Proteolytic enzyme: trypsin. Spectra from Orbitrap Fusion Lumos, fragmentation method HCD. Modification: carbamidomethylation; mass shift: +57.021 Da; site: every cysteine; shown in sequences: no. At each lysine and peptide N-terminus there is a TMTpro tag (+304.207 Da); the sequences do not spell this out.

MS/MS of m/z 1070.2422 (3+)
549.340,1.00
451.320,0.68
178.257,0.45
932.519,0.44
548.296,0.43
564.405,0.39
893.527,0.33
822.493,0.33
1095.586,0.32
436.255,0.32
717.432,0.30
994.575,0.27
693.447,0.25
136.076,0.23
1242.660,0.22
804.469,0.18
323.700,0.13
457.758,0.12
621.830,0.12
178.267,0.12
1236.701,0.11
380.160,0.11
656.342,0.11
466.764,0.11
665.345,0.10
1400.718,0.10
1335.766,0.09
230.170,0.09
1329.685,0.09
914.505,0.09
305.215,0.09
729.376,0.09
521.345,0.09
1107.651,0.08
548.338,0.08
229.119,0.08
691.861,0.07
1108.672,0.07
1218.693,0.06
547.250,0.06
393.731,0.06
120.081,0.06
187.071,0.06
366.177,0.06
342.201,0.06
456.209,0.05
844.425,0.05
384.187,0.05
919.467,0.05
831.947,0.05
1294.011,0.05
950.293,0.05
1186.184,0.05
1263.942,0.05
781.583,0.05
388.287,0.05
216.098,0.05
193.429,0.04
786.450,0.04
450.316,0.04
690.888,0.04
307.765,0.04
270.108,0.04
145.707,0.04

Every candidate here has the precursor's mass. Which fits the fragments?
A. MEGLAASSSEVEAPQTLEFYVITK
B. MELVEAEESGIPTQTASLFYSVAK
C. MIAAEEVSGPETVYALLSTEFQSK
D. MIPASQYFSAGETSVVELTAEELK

D = MIPASQYFSAGETSVVELTAEELK. b and y ion matches: 2 for A, 3 for B, 3 for C and 18 for D.

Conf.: 0.99
Assigned peaks:
mz,ion
451.320,y1
564.405,y2
693.447,y3
822.493,y4
893.527,y5
994.575,y6
1107.651,y7
1236.701,y8
1335.766,y9
436.255,b1
549.340,b2
717.432,b4
804.469,b5
932.519,b6
1095.586,b7
1242.660,b8
1329.685,b9
1400.718,b10
1218.693,y8-H2O
786.450,b5-H2O
914.505,b6-H2O
521.345,a2
187.071,internal GE
216.098,internal SQ
229.119,internal VE
342.201,internal VEL
384.187,internal PASQ
547.250,internal PASQY
120.081,immonium F
136.076,immonium Y
305.215,tag ion